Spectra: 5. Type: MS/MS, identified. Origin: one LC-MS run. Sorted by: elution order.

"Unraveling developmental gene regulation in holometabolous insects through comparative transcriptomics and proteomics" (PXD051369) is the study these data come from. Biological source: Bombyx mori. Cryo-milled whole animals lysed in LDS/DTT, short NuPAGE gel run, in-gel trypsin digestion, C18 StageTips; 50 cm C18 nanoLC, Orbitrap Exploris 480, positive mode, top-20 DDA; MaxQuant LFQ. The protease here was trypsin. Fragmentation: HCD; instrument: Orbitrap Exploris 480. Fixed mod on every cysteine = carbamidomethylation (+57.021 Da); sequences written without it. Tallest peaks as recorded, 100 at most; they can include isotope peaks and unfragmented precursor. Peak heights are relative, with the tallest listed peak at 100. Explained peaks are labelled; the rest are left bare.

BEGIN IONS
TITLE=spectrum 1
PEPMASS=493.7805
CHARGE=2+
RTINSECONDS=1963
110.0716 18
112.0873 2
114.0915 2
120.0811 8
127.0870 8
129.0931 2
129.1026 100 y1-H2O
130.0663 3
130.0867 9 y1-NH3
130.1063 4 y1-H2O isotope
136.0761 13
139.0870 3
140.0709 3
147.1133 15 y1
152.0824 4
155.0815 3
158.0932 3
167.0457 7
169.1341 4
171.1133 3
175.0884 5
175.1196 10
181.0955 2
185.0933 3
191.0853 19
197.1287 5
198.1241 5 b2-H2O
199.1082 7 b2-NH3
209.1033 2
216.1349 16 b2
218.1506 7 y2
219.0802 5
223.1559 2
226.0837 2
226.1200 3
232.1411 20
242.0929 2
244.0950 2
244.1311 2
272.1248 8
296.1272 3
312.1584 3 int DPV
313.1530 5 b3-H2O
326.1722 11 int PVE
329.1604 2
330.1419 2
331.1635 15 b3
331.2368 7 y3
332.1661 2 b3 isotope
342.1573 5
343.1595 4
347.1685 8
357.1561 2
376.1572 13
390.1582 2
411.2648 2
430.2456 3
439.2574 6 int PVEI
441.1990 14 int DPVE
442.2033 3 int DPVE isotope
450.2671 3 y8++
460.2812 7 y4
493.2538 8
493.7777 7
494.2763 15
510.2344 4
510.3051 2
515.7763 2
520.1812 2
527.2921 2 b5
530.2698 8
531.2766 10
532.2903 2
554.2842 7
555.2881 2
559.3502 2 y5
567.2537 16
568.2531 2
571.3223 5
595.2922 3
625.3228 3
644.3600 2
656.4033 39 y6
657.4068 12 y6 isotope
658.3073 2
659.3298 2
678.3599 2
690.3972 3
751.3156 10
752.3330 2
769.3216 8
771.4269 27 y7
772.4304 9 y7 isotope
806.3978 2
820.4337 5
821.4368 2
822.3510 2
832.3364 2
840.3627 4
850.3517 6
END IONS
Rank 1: SKDPVEIAK 99%
Formula: C43H75N11O15 | Precursor mass error: +2.1 ppm | Backbone bonds with an ion: 8 of 8

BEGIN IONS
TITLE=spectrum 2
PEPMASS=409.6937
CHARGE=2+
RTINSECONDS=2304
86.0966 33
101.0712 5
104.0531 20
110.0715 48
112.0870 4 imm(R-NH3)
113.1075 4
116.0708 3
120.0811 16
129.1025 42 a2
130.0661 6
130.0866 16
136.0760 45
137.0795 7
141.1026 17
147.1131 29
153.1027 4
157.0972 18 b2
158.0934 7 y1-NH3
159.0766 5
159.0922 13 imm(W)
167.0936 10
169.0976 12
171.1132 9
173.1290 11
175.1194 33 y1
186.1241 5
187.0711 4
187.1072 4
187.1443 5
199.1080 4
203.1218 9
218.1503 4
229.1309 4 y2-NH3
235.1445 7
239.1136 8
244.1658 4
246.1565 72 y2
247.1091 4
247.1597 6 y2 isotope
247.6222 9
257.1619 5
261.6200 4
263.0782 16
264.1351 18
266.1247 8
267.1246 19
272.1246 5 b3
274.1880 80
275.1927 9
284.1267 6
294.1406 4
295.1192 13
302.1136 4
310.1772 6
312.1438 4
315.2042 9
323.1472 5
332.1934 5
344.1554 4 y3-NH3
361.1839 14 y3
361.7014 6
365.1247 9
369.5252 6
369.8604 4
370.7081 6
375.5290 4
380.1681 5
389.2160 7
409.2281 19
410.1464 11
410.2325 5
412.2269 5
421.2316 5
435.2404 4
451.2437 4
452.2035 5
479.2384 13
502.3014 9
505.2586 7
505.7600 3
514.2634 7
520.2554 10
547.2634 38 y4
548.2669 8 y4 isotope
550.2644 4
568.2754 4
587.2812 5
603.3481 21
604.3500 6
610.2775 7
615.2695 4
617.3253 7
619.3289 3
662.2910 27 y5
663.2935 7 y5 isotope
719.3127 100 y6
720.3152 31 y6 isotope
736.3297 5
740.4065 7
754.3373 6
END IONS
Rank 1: VGDWDAR 99%
Formula: C35H51N11O12 | Precursor mass error: +1.2 ppm | Backbone bonds with an ion: 6 of 6
Probable co-eluting peptide: TPADTHTLDVR (3+), giving 199.1080 = b2; 274.1880 = y2; 389.2160 = y3; 502.3014 = y4; 603.3481 = y5; 740.4065 = y6

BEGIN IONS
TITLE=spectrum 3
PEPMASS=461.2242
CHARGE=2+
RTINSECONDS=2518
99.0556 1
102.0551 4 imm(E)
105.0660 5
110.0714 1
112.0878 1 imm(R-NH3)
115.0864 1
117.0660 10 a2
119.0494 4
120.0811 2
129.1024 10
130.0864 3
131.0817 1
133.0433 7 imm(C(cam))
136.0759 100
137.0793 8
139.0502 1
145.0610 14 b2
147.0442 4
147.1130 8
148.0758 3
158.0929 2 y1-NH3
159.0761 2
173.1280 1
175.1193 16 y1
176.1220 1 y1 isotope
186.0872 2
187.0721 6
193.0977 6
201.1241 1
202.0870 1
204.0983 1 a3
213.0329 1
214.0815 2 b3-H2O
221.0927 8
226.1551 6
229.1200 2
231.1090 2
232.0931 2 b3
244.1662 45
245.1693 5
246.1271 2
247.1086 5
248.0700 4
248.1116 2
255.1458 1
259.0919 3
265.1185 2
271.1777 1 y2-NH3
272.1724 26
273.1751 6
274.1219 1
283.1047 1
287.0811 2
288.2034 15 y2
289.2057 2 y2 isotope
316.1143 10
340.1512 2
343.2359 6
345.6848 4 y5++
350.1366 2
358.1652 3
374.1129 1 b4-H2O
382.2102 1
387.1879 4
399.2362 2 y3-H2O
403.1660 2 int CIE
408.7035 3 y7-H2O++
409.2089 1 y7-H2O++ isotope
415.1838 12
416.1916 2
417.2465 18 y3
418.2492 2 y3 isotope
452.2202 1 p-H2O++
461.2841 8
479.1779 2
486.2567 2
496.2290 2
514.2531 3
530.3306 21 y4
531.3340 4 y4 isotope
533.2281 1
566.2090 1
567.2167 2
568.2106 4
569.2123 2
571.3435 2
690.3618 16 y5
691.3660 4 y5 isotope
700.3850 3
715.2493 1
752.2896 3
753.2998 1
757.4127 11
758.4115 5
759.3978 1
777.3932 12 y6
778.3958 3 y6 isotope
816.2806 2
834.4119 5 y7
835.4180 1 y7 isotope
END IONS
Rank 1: SGSCIELR 90%
Formula: C36H64N12O14S | Precursor mass error: -5.1 ppm | Backbone bonds with an ion: 7 of 7
Probable co-eluting peptide: YGEEVVPK (2+), giving 147.1130 = y1; 221.0927 = b2; 244.1662 = y2; 343.2359 = y3; 350.1366 = b3; 479.1779 = b4; 571.3435 = y5; 700.3850 = y6; 757.4127 = y7

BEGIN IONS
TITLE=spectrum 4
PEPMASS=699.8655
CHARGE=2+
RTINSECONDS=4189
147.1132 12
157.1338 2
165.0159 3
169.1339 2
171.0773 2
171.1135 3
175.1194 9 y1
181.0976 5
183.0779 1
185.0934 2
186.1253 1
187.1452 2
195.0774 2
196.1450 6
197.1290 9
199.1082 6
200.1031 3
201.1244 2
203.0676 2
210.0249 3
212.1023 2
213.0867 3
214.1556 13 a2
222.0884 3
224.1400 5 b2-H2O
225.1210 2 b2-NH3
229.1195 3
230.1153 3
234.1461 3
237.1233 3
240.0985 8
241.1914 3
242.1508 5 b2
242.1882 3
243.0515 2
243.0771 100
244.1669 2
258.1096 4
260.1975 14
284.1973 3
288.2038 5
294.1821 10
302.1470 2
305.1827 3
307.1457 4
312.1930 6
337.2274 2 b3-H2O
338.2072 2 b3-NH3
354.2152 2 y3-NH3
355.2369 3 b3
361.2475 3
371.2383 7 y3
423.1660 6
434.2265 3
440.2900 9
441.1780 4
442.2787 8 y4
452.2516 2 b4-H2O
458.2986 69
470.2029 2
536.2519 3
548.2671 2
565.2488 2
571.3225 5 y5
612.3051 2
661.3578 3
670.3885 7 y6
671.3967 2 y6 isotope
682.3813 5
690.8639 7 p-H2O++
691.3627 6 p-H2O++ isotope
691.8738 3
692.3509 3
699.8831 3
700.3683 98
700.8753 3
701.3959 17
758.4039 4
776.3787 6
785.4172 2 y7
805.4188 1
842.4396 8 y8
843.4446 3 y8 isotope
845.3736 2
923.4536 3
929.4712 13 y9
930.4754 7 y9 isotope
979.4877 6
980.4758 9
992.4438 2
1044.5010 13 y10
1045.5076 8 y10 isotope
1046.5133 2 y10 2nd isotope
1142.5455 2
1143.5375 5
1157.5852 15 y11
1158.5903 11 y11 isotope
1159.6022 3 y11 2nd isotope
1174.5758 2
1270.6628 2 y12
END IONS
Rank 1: QLLDSGDVEAPVR 99%
Formula: C59H99N17O22 | Precursor mass error: +1.0 ppm | Backbone bonds with an ion: 11 of 12

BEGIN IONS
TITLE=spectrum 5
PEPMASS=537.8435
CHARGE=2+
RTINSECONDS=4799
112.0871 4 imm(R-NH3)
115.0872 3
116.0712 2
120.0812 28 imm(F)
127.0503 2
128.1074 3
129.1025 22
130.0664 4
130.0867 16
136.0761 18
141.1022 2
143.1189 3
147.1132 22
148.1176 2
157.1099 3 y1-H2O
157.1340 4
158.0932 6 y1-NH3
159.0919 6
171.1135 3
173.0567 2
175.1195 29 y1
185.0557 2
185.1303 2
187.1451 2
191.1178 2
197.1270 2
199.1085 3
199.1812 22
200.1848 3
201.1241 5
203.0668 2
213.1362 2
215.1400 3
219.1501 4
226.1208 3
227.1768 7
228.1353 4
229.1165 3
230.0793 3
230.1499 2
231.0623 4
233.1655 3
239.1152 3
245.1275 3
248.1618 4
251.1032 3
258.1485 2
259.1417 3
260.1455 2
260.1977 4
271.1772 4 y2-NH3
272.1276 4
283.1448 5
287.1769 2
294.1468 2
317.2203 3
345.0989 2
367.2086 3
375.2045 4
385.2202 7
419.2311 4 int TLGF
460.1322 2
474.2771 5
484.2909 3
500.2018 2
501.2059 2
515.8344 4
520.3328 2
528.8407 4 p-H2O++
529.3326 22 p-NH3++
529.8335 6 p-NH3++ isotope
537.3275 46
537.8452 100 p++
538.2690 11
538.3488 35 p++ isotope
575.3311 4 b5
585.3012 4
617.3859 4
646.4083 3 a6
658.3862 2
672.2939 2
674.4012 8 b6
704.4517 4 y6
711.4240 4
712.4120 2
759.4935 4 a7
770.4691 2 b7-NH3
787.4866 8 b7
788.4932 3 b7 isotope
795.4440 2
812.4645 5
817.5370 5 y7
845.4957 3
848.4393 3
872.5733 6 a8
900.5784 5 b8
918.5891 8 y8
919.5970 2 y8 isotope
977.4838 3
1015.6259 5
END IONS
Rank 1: RTLGFVLLR 99%
Formula: C50H87N15O11 | Precursor mass error: +1.4 ppm | Backbone bonds with an ion: 7 of 8